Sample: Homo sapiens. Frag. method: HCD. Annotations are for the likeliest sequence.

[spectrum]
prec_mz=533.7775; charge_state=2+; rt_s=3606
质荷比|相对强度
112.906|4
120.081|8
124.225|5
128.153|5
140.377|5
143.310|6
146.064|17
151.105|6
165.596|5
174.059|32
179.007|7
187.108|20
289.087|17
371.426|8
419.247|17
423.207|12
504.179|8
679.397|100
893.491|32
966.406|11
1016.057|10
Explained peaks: 419.247 y3 | 679.397 y5 | 893.491 y7 | 174.059 b1 | 289.087 b2 | 146.064 a1 | 120.081 imm. F
Rank 1: [Acetyl]-MDVFLPRF
Estimated probability: 0.80
Could also be: other (0.20)
Precursor neutral mass: 1065.540 Da